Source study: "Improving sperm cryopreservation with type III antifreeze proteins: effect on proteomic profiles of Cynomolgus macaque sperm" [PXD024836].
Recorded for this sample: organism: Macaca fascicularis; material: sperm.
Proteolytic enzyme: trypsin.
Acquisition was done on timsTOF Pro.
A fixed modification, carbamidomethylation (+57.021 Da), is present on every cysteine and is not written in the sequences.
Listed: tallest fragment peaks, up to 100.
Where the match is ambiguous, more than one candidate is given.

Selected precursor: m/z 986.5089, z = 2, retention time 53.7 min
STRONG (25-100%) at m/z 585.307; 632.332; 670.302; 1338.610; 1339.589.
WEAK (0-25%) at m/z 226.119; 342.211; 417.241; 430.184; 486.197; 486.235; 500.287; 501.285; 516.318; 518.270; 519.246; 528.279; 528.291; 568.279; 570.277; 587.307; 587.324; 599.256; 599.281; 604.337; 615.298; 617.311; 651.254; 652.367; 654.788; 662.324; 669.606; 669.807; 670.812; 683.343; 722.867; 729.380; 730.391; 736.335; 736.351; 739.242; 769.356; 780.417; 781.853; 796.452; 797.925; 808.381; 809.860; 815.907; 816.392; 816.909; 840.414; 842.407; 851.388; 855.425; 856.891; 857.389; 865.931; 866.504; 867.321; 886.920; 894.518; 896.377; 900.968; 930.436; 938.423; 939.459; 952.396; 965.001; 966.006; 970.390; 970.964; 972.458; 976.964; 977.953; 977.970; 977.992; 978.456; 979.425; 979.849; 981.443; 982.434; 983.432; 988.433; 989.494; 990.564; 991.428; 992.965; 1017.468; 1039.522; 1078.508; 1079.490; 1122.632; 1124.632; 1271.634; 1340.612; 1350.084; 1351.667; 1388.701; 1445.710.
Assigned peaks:
736.351,y7
851.388,y8 +D
1078.508,y11 +GAV
722.867,y15^2
815.907,y16^2 +W
900.968,y18^2 +AV
342.211,b3 +K(carb)AV
528.291,b4 +W
585.307,b5 +G
894.518,b8 +PLV
226.119,b2-NH3
568.279,b5-NH3
840.414,b17-NH3^2
977.992,p-NH3^2
Proposed peptides:
1. K(carb)AVWGPLVGAVDQGTSSTR - 40%
Measured neutral mass: 1971.003 Da